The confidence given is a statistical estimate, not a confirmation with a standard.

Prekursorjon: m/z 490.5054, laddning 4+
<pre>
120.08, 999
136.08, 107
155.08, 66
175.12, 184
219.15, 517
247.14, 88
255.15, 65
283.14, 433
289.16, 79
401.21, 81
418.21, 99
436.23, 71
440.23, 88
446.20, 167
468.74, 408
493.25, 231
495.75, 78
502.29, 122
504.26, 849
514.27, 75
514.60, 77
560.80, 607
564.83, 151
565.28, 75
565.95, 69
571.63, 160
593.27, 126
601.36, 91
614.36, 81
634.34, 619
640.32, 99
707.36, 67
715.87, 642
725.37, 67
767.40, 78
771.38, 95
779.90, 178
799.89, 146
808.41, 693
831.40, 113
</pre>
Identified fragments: 120.08 -> F immonium; 136.08 -> Y immonium; 155.08 -> PG internal; 175.12 -> y1; 219.15 -> a2; 247.14 -> b2; 283.14 -> PGQ internal; 401.21 -> b4; 440.23 -> y7++; 446.20 -> PGQY internal; 468.74 -> y8++; 495.75 -> y9-NH3++; 504.26 -> y9++; 560.80 -> y10++; 571.63 -> y15+++; 593.27 -> PGQYF internal; 634.34 -> y11++; 707.36 -> y12-NH3++; 715.87 -> y12++; 725.37 -> y6-NH3; 771.38 -> b14-NH3++; 779.90 -> b14++; 799.89 -> y14-NH3++; 808.41 -> y14++
Candidates:
  VFPGQYFLAGHQGRPER (prob. 0.99)
Modified residues: none | Molecular formula: C90H131N27O23 | Mass error: +0.7 ppm | Intensity explained: 83% | Protein match: Cytochrome P450 monooxygenase 28 (KIW84_010534, A0A9D4YPN0) | Protein's organism: Pisum sativum
Looks chimeric with: TM[Oxidation]RPLTDFGFGGR (3+), giving 289.16 -> y3; 436.23 -> y4; 493.25 -> y5; 640.32 -> y6; 831.40 -> b7

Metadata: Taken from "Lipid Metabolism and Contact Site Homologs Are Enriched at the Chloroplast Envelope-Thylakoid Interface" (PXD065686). This sample is of Lathyrus oleraceus origin. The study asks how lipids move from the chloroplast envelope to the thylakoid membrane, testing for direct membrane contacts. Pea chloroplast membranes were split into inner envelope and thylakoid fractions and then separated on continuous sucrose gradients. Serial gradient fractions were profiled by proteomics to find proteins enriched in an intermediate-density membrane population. The sample: material: chloroplast membrane fraction; extract: sucrose gradient membrane fraction, in-gel tryptic digest. The peptides come from proteins digested with trypsin. The spectra were recorded on Orbitrap Eclipse.